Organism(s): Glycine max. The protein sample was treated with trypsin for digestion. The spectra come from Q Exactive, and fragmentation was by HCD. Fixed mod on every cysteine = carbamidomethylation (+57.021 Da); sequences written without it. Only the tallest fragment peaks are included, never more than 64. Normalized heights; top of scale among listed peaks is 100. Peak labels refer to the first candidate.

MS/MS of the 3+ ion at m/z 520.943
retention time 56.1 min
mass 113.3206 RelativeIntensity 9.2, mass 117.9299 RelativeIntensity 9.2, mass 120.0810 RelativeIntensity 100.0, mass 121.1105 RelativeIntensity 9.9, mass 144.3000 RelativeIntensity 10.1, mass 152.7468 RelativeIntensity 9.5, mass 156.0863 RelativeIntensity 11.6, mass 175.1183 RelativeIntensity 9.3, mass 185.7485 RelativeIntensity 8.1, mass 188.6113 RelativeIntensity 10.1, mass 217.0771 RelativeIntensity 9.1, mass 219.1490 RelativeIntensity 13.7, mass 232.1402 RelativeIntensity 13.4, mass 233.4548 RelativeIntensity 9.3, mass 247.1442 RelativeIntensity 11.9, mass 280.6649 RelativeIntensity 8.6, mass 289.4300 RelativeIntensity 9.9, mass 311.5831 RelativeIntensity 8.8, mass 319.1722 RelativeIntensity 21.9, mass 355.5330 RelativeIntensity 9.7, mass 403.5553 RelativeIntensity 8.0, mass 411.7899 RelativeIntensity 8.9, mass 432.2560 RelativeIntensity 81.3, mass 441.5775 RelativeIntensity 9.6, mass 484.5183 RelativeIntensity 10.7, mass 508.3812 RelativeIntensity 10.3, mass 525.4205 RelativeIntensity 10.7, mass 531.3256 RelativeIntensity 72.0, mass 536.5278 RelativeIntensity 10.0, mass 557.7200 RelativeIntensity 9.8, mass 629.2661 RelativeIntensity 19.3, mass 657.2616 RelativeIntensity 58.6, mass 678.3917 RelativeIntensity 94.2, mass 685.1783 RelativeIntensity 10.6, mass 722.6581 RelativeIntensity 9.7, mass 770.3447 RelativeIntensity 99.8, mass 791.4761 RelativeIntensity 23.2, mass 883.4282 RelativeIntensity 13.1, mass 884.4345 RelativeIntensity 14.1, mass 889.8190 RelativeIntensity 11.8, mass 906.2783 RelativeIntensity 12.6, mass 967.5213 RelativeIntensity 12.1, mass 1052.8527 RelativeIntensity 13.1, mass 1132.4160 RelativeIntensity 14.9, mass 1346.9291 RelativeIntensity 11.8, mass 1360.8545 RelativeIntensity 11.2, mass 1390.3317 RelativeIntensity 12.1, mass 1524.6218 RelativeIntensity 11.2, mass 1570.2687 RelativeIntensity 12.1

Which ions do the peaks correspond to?
175.1183 → y1+ +R
232.1402 → y2+ +G
319.1722 → y3+ +S
432.2560 → y4+ +L
531.3256 → y5+ +V
678.3917 → y6+ +F
791.4761 → y7+ +L
657.2616 → b6+
770.3447 → b7+ +L
883.4282 → b8+ +L
629.2661 → a6+
219.1490 → internal-FV-CO
247.1442 → internal-FV
120.0810 → F immonium
884.4345 → b8+ isotope

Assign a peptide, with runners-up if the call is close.
HADADFLLFVLSGR (very strong)

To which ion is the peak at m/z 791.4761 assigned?
What appears at m/z 791.4761 is y7+, namely the last 7 residues (LFVLSGR), charge 1+.